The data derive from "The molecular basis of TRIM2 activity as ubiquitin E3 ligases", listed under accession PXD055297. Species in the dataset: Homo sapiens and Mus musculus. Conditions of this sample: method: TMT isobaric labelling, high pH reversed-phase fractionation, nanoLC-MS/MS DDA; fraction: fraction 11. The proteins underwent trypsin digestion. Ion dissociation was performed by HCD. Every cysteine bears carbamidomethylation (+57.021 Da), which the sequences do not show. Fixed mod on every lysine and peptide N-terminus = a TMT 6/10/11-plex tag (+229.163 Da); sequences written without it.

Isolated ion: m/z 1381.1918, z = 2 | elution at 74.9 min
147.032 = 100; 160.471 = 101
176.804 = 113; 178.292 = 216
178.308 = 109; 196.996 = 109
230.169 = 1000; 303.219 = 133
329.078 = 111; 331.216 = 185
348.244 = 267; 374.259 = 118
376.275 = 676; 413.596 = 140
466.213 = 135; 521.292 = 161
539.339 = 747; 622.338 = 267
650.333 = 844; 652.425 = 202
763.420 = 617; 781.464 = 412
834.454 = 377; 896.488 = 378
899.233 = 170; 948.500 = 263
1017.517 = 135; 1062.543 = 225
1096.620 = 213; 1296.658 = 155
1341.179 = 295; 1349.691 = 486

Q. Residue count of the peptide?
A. Its length is 19 residues.

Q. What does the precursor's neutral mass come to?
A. It comes to 2760.369 Da, via (m/z − 1.00728) × 2.

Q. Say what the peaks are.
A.
230.169	tag ion
303.219	a1
331.216	b1
376.275	y1
521.292	b2
539.339	y2
622.338	a3
650.333	b3
652.425	y3
763.420	b4
781.464	y4
834.454	b5
896.488	y5
948.500	b6
1062.543	b7
1096.620	y7

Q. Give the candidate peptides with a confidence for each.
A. TW(+3.99)ELANNM(+15.99)QEAQSIDEIYK [0.90]

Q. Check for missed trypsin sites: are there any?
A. The peptide contains none.

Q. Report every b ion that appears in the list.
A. b1, b2, b3, b4, b5, b6 and b7.